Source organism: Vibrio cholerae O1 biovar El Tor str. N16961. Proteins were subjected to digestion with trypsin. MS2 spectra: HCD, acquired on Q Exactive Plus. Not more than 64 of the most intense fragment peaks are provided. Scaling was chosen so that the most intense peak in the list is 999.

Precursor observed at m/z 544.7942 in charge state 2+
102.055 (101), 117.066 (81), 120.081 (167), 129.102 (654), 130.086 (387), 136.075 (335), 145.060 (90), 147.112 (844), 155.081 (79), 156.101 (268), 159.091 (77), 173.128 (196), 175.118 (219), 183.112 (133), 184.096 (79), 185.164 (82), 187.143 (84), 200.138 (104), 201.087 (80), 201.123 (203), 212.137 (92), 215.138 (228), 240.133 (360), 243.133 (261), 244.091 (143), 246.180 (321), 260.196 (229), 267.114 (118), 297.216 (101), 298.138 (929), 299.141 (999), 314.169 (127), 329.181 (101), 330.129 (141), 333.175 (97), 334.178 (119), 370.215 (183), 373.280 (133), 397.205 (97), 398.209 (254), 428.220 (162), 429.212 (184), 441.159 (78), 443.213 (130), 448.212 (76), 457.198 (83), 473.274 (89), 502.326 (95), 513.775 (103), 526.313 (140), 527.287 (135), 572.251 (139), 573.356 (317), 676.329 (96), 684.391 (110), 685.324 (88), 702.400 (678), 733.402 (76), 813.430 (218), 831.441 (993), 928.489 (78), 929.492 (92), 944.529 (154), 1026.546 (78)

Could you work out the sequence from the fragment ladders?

The precursor has m/z 544.7942 and charge 2+, which gives a neutral mass of 1087.574 Da.

In the y series, reading runs from the C-terminus and begins at water plus a proton (19.018):
y1 147.112: +128.094 = K
y2 260.196: +113.084 = L/I
y3 373.280: +113.084 = L/I
y4 502.326: +129.046 = E
y5 573.356: +71.030 = A
y6 702.400: +129.044 = E
y7 831.441: +129.041 = E
y8 944.529: +113.088 = L/I
Beyond the last y ion, up to the whole peptide (MH+): 144.05 = a gap that may be G + S (this step gives no order)

These singly charged ions give only part of the sequence: {144.05}LEEAELLK. I and L are not distinguished.

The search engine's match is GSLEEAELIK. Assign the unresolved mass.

GS weighs 144.053, for the gap of 144.05.
Peptide mass: 1087.576 Da (calculated).

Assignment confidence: 99%
Marked peaks: imm. E at 102.055; a(2) at 117.066; y(1)-H2O at 129.102; y(1)-NH3 at 130.086; b(2) at 145.060; y(1) at 147.112; b(3)-H2O at 240.133; y(2) at 260.196; int(AEL) at 314.169; int(EEA) at 330.129; y(3) at 373.280; int(LEEA) at 443.213; y(4) at 502.326; y(5) at 573.356; y(6)-H2O at 684.391; y(6) at 702.400; y(7)-H2O at 813.430; y(7) at 831.441; y(8) at 944.529